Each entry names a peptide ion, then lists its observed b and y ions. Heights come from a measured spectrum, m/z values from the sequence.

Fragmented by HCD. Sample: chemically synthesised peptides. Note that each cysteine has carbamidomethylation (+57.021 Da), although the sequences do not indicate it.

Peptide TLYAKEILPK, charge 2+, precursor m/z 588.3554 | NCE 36
147.113 17 (y1),
215.139 48 (b2),
244.166 100 (y2),
357.250 12 (y3),
364.239 2 (y6²⁺),
378.202 14 (b3),
399.758 5 (y7²⁺),
449.239 6 (b4),
470.334 6 (y4),
481.289 21 (y8²⁺),
537.832 5 (y9²⁺),
577.334 10 (b5),
599.376 11 (y5),
706.377 21 (b6),
727.471 19 (y6),
798.508 26 (y7),
819.461 16 (b7),
932.545 6 (b8),
961.572 34 (y8)

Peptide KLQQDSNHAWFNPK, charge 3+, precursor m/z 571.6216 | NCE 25
147.113 45 (y1),
242.186 14 (b2),
244.166 81 (y2),
358.208 18 (y3),
370.245 6 (b3),
450.230 35 (y7²⁺),
476.236 87 (b8²⁺),
505.277 29 (y4),
507.251 6 (y8²⁺),
511.754 65 (b9²⁺),
550.767 33 (y9²⁺),
604.794 20 (b10²⁺),
608.281 15 (y10²⁺),
613.330 28 (b5),
672.310 29 (y11²⁺),
678.328 17 (b11²⁺),
691.356 100 (y5),
700.362 4 (b6),
735.350 43 (b12²⁺),
736.339 65 (y12²⁺),
762.393 76 (y6),
792.881 58 (y13²⁺),
814.405 43 (b7),
899.452 5 (y7),
951.464 5 (b8),
1022.501 4 (b9)

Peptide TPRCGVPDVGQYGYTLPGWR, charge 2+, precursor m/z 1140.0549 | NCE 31
175.119 34 (y1),
355.209 10 (b3),
515.273 32 (y4),
628.357 7 (y5),
671.329 20 (b6),
883.409 100 (b8),
949.489 6 (y8),
982.477 5 (b9),
1041.005 36 (y18²⁺),
1089.531 12 (y19²⁺),
1112.552 7 (y9),
1167.557 4 (b11),
1240.611 3 (y10),
1297.632 13 (y11),
1387.642 5 (b13),
1396.701 100 (y12),
1550.706 3 (b14),
1608.781 38 (y14),
1764.837 16 (b16),
1924.901 5 (y17)

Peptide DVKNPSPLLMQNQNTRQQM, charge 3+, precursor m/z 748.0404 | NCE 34
150.058 82 (y1),
215.103 47 (b2),
278.117 45 (y2),
321.166 22 (b6²⁺),
369.693 48 (b7²⁺),
406.175 20 (y3),
426.235 25 (b8²⁺),
457.241 55 (b4),
482.777 27 (b9²⁺),
562.277 49 (y4),
641.325 63 (b6),
663.324 47 (y5),
733.377 48 (b13²⁺),
777.367 85 (y6),
851.462 95 (b8),
905.426 50 (y7),
964.546 45 (b9),
1019.469 100 (y8),
1147.527 59 (y9),
1278.568 38 (y10)